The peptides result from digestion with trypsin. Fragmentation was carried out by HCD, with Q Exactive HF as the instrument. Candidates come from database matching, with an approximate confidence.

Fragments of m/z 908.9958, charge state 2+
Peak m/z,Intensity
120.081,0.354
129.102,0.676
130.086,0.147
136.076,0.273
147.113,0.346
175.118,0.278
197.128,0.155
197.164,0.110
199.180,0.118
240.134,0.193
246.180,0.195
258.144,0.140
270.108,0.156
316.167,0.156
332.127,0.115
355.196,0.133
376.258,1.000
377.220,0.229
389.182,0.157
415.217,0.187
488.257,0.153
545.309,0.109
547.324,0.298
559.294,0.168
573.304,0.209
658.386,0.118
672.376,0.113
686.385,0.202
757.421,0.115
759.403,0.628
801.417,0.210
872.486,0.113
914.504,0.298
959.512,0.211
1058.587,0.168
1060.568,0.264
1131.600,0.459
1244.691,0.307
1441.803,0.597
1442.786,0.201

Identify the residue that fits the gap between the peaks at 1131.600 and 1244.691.
The two peaks differ by 113.091; this matches leucine or isoleucine (L/I), residue mass 113.084.

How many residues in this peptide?
Number of residues: 17.

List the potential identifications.
KEMALLATSLPDGIMVK
Confidence: high, 99%

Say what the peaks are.
mz,ion
129.10,y1-H2O
759.40,y7
1131.60,y11
147.11,y1
1244.69,y12
547.32,y5
1060.57,y10
377.22,y3
959.51,y9
573.30,b5
686.39,b6
246.18,y2
240.13,b2-H2O
1058.59,b10
389.18,b3
270.11,int(PDG)
316.17,int(MAL)
130.09,y1-NH3
258.14,b2
332.13,int(EMA)
757.42,b7
872.49,y8
545.31,a5

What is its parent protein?
(E3-independent) E2 ubiquitin-conjugating enzyme UBE2O (Ube2o, Q6ZPJ3), residues 957 to 973.

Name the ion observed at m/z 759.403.
m/z 759.403 is due to y7, that is, the last 7 residues (PDGIMVK), charge 1+.

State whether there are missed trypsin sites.
1: after K1.